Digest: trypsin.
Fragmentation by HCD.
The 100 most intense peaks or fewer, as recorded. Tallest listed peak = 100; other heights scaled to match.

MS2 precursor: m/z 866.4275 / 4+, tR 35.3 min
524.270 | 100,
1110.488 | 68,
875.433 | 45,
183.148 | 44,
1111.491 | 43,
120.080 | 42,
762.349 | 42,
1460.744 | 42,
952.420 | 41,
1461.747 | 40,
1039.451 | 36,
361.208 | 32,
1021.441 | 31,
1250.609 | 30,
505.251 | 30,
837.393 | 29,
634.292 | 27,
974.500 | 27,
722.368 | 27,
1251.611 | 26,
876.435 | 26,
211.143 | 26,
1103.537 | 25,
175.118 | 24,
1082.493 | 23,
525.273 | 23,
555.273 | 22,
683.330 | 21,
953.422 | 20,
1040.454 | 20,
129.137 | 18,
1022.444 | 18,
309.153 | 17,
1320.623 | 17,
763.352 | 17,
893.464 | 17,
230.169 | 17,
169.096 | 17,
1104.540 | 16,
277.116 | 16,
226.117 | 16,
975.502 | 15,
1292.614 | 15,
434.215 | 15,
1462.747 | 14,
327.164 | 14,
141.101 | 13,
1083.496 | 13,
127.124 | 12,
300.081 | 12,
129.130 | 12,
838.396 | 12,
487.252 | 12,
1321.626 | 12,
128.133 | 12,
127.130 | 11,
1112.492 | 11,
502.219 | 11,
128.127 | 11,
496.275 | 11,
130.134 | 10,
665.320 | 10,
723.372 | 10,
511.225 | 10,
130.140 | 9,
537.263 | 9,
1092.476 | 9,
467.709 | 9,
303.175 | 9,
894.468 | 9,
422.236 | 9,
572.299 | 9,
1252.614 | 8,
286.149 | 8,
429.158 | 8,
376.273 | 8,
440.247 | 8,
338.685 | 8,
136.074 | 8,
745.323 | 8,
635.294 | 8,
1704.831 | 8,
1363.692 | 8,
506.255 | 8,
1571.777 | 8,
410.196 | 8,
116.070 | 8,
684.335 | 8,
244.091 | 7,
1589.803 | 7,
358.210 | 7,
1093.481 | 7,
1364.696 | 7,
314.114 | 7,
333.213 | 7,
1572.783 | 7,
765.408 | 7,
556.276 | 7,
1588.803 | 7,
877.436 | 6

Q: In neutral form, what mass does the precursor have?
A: Mass (neutral) 3461.681 Da, computed as (m/z − 1.00728) × 4.

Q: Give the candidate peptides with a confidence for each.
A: [TMT6plex]-MYPTDDSAPLPAGTLDQPLFEVIQEAMQR [secure]

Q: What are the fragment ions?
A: 120.08 -> imm(F) | 127.12 -> tag reporter | 127.13 -> tag reporter | 128.13 -> tag reporter | 128.13 -> tag reporter | 129.13 -> tag reporter | 129.14 -> tag reporter | 130.13 -> tag reporter | 130.14 -> tag reporter | 136.07 -> imm(Y) | 141.10 -> int. AP-CO | 169.10 -> int. AP | 175.12 -> y1 | 183.15 -> int. PL-CO | 211.14 -> int. PL | 226.12 -> int. QP | 230.17 -> whole tag | 244.09 -> int. DQ | 277.12 -> int. FE | 286.15 -> y2-NH3 | 303.18 -> y2 | 327.16 -> int. PAGT | 333.21 -> a1 | 358.21 -> int. PLF | 361.21 -> b1 | 429.16 -> int. PTDD | 434.22 -> y3 | 440.25 -> int. PAGTL | 487.25 -> int. PLFE | 496.28 -> a2 | 505.25 -> y4 | 506.26 -> y4 iso1 | 524.27 -> b2 | 525.27 -> b2 iso1 | 555.27 -> int. PAGTLD | 556.28 -> int. PAGTLD iso1 | 634.29 -> y5 | 635.29 -> y5 iso1 | 722.37 -> b4 | 723.37 -> b4 iso1 | 745.32 -> y6-NH3 | 762.35 -> y6 | 763.35 -> y6 iso1 | 837.39 -> b5 | 838.40 -> b5 iso1 | 875.43 -> y7 | 876.44 -> y7 iso1 | 877.44 -> y7 iso2 | 952.42 -> b6 | 953.42 -> b6 iso1 | 974.50 -> y8 | 975.50 -> y8 iso1 | 1021.44 -> b7-H2O | 1022.44 -> b7-H2O iso1 | 1039.45 -> b7 | 1040.45 -> b7 iso1 | 1082.49 -> a8 | 1083.50 -> a8 iso1 | 1092.48 -> b8-H2O | 1093.48 -> b8-H2O iso1 | 1103.54 -> y9 | 1104.54 -> y9 iso1 | 1110.49 -> b8 | 1111.49 -> b8 iso1 | 1112.49 -> b8 iso2 | 1250.61 -> y10 | 1251.61 -> y10 iso1 | 1252.61 -> y10 iso2 | 1320.62 -> b10 | 1321.63 -> b10 iso1 | 1363.69 -> y11 | 1364.70 -> y11 iso1 | 1460.74 -> y12 | 1461.75 -> y12 iso1 | 1462.75 -> y12 iso2 | 1571.78 -> y13-NH3 | 1572.78 -> y13-NH3 iso1 | 1588.80 -> y13 | 1589.80 -> y13 iso1

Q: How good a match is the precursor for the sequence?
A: The error is -7.0 ppm relative to the theoretical m/z of 866.4335.

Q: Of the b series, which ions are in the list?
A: b1, b2, b4, b5, b6, b7, b8 and b10.

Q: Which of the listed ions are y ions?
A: y1, y2, y3, y4, y5, y6, y7, y8, y9, y10, y11, y12 and y13.